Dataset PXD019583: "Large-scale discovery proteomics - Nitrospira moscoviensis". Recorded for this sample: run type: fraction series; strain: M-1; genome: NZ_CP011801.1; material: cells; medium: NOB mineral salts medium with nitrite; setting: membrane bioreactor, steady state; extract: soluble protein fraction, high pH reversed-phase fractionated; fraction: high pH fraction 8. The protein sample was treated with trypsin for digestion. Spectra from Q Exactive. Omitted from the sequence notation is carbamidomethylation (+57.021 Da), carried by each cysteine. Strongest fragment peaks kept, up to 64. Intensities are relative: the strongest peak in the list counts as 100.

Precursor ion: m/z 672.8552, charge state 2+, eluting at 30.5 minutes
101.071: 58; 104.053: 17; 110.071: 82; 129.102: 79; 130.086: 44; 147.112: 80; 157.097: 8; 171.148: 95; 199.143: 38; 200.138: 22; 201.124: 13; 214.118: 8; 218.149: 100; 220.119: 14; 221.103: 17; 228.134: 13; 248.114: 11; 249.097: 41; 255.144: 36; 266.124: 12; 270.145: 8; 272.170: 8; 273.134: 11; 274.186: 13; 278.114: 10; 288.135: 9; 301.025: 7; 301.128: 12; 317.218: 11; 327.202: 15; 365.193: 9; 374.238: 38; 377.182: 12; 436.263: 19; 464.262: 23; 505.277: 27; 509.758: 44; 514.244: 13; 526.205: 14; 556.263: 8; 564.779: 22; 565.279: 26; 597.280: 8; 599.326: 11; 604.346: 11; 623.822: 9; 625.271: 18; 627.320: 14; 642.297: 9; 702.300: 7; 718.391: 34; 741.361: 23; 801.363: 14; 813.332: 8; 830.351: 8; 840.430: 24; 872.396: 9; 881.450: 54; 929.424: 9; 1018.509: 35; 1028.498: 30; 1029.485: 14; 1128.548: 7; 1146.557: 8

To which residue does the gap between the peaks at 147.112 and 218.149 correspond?
The gap is 71.037, which matches alanine (A), residue mass 71.037.

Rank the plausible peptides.
VVQHYNVMGVAK
Match probability: 0.99

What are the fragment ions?
y2 218.149, a2 171.148, H immonium 110.071, y1 147.112, y1-H2O 129.102, Q immonium 101.071, y8 881.450, y1-NH3 130.086, y9(2+) 509.758, y4 374.238, b2 199.143, y9 1018.509, y7 718.391, b9 1028.498, y5 505.277, y10-NH3(2+) 565.279, b7 840.430, b6 741.361, b4 464.262, y2-H2O 200.138, a4 436.263, M immonium 104.053, b3 327.202, b5 627.320, int VQ 228.134, y2-NH3 201.124, int YNV 377.182, int HY 301.128, int QH 266.124, y6 604.346, y3 317.218, a5 599.326, int HY-CO 273.134, int YN 278.114, int VQH 365.193, int VMG 288.135, y10 1146.557, int GV 157.097, int NV 214.118

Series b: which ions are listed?
b2, b3, b4, b5, b6, b7 and b9.

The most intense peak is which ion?
m/z 218.149, ion y2, the last 2 residues (AK), charge 1+.

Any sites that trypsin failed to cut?
Zero missed sites.

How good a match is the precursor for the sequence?
Error in ppm: -4.6 (calculated m/z 672.8583).